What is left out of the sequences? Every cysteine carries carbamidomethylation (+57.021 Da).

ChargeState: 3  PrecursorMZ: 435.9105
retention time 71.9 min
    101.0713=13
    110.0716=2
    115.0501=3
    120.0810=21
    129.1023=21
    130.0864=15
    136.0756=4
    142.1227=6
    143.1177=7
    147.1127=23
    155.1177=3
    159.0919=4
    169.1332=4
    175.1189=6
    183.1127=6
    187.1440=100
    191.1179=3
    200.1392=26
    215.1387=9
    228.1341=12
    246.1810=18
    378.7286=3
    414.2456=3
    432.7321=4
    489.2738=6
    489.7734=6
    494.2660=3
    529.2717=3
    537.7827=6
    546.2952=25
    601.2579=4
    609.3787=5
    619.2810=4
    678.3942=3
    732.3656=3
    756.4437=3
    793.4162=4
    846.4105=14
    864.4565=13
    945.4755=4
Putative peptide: TINLADRFEVK
Posterior probability: 99%
Alternatives: none found
Formula: C58H96N16O18
Calculated monoisotopic mass: 1304.7089 Da
Precursor mass error: +0.6 ppm
Share of listed intensity explained: 74%
Bond coverage: 7 of 10
Protein: Pre-mRNA-processing factor 19 (NEMVEDRAFT_v1g199033, A7RLW2)
Protein positions: 433-443
Protein's organism: Nematostella vectensis
Observed mass: 1304.710 Da
Order not fixed by the main ion series: T1-I2, R7-E9
Interpreted peaks: imm. F at 120.0810, y1-H2O at 129.1023, y1-NH3 at 130.0864, y1 at 147.1127, a2 at 187.1440, internal IN-CO at 200.1392, b2 at 215.1387, internal IN at 228.1341, y2 at 246.1810, y7 2+ at 432.7321, y8 2+ at 489.2738, y8 2+ iso1 at 489.7734, y9-NH3 2+ at 537.7827, y9 2+ at 546.2952, y5 at 678.3942, y6 at 793.4162, y7 at 864.4565

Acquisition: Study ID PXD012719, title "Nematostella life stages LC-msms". The sample material stems from Nematostella vectensis. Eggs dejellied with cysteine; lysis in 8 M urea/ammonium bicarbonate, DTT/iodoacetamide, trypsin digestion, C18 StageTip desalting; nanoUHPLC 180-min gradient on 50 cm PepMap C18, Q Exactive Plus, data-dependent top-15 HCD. Proteolysis: trypsin. Tandem mass spectra were obtained by HCD.